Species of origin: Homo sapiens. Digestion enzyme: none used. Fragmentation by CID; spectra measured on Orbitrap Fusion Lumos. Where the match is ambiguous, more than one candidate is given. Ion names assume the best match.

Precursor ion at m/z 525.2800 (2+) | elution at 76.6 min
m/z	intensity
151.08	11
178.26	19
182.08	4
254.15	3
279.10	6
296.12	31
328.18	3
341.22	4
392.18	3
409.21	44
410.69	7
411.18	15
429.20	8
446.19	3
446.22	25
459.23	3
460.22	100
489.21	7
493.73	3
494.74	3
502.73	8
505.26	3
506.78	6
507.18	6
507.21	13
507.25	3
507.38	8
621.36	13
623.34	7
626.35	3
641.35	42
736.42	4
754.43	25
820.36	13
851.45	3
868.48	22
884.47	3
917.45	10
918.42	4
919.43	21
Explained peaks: 182.08 (y1), 279.10 (y2-NH3), 296.12 (y2), 328.18 (int. VEV), 341.22 (int. LLN), 392.18 (y3-NH3), 409.21 (y3), 411.18 (b4-H2O), 429.20 (b4), 505.26 (y4-NH3), 621.36 (y5), 623.34 (b6-H2O), 641.35 (b6), 736.42 (b7-H2O), 754.43 (b7), 851.45 (b8-NH3), 868.48 (b8)
Peptide candidates:
* EAVEVLLNY | 99%
Mods: none
Precursor error: +1.3 ppm
Share of listed intensity explained: 45%
Residues the ladder does not order: E1-E4, V5-L6